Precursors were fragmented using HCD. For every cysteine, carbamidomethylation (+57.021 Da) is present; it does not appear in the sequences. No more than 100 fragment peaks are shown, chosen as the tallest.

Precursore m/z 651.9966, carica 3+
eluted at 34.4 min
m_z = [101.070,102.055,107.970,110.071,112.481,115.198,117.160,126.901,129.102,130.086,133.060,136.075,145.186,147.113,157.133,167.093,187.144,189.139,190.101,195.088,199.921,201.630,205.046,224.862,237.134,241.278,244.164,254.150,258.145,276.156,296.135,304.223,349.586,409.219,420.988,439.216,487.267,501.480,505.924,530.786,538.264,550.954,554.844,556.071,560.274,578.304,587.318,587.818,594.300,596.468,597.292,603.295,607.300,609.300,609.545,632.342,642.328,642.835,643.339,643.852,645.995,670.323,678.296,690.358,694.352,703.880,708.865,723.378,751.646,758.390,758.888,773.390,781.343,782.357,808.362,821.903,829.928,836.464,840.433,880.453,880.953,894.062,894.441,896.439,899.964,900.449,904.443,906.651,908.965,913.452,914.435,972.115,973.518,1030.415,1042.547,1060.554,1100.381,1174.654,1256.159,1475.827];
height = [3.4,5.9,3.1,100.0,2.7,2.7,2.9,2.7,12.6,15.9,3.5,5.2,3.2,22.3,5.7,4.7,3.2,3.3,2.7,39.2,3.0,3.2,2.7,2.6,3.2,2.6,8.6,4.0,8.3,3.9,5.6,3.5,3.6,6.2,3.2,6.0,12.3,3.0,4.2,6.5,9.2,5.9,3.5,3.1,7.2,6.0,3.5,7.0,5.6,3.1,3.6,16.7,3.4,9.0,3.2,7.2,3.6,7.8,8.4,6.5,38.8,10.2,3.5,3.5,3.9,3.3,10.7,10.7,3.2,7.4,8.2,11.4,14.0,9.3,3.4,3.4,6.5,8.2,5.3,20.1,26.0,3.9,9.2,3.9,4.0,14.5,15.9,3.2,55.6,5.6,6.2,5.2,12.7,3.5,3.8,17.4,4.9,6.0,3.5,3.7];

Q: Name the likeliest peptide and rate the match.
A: HGTLEDQLSHLRQYEK (prob. 0.99)

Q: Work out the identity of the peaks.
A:
* 147.113 = y1+
* 276.156 = y2+
* 439.216 = y3+
* 723.378 = y5+
* 836.464 = y6+
* 973.518 = y7+
* 487.267 = y7++
* 1060.554 = y8+
* 530.786 = y8++
* 587.318 = y9++
* 708.865 = y11++
* 773.390 = y12++
* 829.928 = y13++
* 880.453 = y14++
* 908.965 = y15++
* 195.088 = b2+
* 296.135 = b3+
* 409.219 = b4+
* 538.264 = b5+
* 781.343 = b7+
* 894.441 = b8+
* 694.352 = b12++
* 758.390 = b13++
* 904.443 = b15++
* 129.102 = y1-H2O+
* 130.086 = y1-NH3+
* 258.145 = y2-H2O+
* 1042.547 = y8-H2O+
* 642.835 = y10-NH3++
* 899.964 = y15-H2O++
* 900.449 = y15-NH3++
* 607.300 = b11-H2O++
* 167.093 = a2+
* 645.995 = precursor-H2O+++
* 101.070 = Q immonium
* 102.055 = E immonium
* 110.071 = H immonium
* 136.075 = Y immonium
* 643.339 = y10-NH3++ M+1
* 758.888 = b13++ M+1
* 880.953 = y14++ M+1